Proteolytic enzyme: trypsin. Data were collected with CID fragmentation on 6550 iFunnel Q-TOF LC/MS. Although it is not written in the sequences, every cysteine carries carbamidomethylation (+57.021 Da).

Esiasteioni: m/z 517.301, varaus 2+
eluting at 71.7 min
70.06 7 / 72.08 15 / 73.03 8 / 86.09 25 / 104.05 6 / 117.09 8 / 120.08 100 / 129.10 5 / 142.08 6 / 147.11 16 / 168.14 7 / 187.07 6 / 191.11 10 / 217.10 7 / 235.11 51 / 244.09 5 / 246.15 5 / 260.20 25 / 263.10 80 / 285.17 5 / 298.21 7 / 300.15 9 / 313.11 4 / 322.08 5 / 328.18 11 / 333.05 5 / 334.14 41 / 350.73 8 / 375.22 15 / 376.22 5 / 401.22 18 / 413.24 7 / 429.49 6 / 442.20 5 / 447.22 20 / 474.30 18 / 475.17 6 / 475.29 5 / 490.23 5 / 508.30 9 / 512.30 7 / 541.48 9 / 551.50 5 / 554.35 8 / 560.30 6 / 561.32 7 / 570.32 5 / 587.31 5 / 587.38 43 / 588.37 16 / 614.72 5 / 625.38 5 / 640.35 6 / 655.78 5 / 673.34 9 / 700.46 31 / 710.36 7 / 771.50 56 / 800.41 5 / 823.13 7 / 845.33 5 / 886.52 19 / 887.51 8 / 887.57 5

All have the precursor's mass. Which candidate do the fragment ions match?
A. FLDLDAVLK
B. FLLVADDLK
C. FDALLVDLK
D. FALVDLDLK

C.

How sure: 99%
Peak identities:
mz,ion
147.11,y(1)+
260.20,y(2)+
375.22,y(3)+
474.30,y(4)+
587.38,y(5)+
700.46,y(6)+
350.73,y(6)++
771.50,y(7)+
886.52,y(8)+
263.10,b(2)+
334.14,b(3)+
447.22,b(4)+
560.30,b(5)+
129.10,y(1)-H2O+
235.11,a(2)+
508.30,precursor-H2O++
187.07,internal-DA
298.21,internal-ALL
300.15,internal-DAL
328.18,internal-LVD
413.24,internal-DALL
72.08,imm V
86.09,imm L/I
120.08,imm F